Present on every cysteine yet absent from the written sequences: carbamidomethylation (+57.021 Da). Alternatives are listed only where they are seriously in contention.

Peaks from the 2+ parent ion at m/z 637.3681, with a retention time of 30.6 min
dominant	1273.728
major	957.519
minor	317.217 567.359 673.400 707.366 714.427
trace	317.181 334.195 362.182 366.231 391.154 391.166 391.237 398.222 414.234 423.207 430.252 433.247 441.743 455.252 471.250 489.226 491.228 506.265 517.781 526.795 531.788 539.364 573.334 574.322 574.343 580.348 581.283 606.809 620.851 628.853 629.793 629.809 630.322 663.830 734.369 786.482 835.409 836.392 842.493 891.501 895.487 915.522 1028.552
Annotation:
317.217,y3 +AVK
707.366,y6 +FQD
567.359,b5
714.427,b6 +F
842.493,b7 +Q
957.519,b8 +D
1028.552,b9 +A
414.234,y4-H2O
506.265,b9-NH3++
539.364,a5
628.853,precursor-NH3++
1273.728,precursor
Candidate: RPTLVFQDAVK (confidence 99%)
Modifications: none
Calculated mass: 1272.7190 Da
Explained intensity: 71%
Observed mass: 1272.722 Da

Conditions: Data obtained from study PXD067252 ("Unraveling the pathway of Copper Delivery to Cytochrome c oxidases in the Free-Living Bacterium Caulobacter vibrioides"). The biological material was derived from Caulobacter vibrioides NA1000. Sample conditions: strain: NA1000; material: whole cells. Peptides were generated by digestion with trypsin. Instrument | timsTOF Pro.